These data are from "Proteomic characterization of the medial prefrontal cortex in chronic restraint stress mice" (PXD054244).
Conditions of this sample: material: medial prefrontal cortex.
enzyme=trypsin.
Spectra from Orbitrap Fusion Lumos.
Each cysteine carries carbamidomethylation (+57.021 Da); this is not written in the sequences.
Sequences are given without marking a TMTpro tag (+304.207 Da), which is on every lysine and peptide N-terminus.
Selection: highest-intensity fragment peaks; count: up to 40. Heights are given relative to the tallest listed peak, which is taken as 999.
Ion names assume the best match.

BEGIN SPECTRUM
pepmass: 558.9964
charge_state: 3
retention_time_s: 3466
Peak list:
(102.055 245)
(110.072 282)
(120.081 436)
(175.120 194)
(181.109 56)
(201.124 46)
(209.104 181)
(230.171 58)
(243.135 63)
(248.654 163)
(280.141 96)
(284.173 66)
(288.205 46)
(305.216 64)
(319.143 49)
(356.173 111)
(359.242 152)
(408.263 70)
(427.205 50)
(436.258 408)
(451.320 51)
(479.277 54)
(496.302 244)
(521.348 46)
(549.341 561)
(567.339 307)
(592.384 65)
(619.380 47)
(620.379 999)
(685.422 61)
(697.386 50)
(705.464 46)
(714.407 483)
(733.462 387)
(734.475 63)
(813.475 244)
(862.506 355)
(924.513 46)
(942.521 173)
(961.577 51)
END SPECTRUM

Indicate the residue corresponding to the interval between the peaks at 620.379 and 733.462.
The peaks are 113.083 apart, matching leucine or isoleucine (L/I) with residue mass 113.084.

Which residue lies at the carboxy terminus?
The residue is arginine (R).

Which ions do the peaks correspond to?
175.12 (y1 +R), 288.21 (y2 +L), 359.24 (y3 +A), 496.30 (y4 +H), 248.65 (y4^2), 567.34 (y5 +A), 284.17 (y5^2), 714.41 (y6 +F), 813.48 (y7 +V), 942.52 (y8 +E), 436.26 (b1 +M), 549.34 (b2 +L), 620.38 (b3 +A), 733.46 (b4 +L), 862.51 (b5 +E), 961.58 (b6 +V), 479.28 (y4-17), 697.39 (y6-17), 924.51 (y8-18), 408.26 (a1), 521.35 (a2), 592.38 (a3), 705.46 (a4), 181.11 (int AH-28), 209.10 (int AH), 243.14 (int LE), 280.14 (int AHA), 356.17 (int FAH), 102.06 (immonium E), 110.07 (immonium H), 120.08 (immonium F), 305.22 (intact tag)

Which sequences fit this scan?
MLALEVFAHALR (prob. 99%)

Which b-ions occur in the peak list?
b1, b2, b3, b4, b5 and b6.

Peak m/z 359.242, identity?
m/z 359.242 is labelled y3, which refers to the last 3 residues (ALR), charge 1+.

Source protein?
Heat shock 70 kDa protein 12B (Hspa12b, Q9CZJ2), residues 167 to 178.

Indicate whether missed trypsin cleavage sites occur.
No site was missed.